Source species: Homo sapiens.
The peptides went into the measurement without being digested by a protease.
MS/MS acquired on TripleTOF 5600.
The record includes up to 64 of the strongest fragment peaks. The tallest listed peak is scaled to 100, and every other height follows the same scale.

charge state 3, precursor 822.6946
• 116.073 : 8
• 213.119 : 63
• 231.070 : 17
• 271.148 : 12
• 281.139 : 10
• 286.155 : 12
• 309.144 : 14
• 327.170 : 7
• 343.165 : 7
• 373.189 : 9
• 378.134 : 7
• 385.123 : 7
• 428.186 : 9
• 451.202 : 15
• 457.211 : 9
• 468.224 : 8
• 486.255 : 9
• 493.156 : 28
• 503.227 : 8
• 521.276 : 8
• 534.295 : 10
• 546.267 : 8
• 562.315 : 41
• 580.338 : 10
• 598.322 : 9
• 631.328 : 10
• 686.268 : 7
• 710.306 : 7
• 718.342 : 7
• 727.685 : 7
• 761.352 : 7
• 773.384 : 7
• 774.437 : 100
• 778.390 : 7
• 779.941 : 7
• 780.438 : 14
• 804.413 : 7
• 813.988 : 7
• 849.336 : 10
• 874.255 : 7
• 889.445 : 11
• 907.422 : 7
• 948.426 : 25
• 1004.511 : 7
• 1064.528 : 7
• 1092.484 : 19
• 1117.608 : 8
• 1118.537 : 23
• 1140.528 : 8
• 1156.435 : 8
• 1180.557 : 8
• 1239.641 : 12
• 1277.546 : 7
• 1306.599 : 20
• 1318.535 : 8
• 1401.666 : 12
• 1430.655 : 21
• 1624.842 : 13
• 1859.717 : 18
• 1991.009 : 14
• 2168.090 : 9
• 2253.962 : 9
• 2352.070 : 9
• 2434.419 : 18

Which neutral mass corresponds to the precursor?
In daltons, 2465.062, from (m/z − 1.00728) × 3.

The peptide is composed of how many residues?
The peptide has 23 residues.

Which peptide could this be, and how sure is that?
DDFDLGDAVVDGENDDPRPPNPP, probability 99%

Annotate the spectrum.
- y_1, 116.073
- y_2, 213.119
- b_2, 231.070
- y_3, 327.170
- GDAV internal, 343.165
- b_3, 378.134
- b_4, 493.156
- y_5, 521.276
- PRPPN internal, 562.315
- y_13++, 710.306
- y_7, 774.437
- b_8, 849.336
- y_8, 889.445
- b_9, 948.426
- y_9, 1004.511
- y_10, 1118.537
- y_13-H2O, 1401.666
- b_21, 2253.962

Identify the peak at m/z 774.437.
m/z: 774.437 | Ion: y_7 | Description: the last 7 residues (PRPPNPP), charge 1+